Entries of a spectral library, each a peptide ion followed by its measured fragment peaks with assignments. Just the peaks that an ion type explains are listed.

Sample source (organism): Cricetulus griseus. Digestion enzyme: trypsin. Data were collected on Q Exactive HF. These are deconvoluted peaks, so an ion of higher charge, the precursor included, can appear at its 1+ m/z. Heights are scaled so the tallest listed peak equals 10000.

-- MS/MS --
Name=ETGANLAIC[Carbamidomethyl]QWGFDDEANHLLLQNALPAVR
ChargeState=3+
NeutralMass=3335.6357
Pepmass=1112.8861
175.119 : 2510 y1
228.135 : 1070 NL internal
243.109 : 1028 QN internal
270.108 : 636 b3-H2O
289.096 : 1359 C[Carbamidomethyl]Q internal
299.169 : 799 ANL internal
341.145 : 1859 b4-H2O
344.155 : 950 TGAN internal
425.250 : 1320 y4-NH3
442.277 : 10000 y4
455.188 : 1621 b5-H2O
456.173 : 1909 b5-NH3
555.360 : 2235 y5
568.269 : 6929 b6-H2O
586.280 : 585 b6
626.398 : 1901 y6
639.308 : 1350 b7-H2O
640.292 : 1829 b7-NH3
657.316 : 897 b7
740.441 : 3713 y7
851.468 : 585 y8-NH3
868.501 : 5034 y8
981.585 : 7305 y9
1094.670 : 8413 y10
1131.563 : 848 y20-NH3++
1140.092 : 1459 y20++
1195.108 : 1392 y21-H2O++
1207.754 : 2769 y11
1275.615 : 839 y22-NH3++
1344.820 : 3557 y12
1458.859 : 1144 y13
1529.898 : 1058 y14
1658.930 : 703 y15
1773.956 : 2881 y16
1888.965 : 1799 y17
2036.042 : 1282 y18
2076.055 : 1207 y19-NH3
2093.079 : 5142 y19
2567.260 : 3604 y22
2680.336 : 3291 y23
2751.357 : 2812 y24
Probability correct: 99%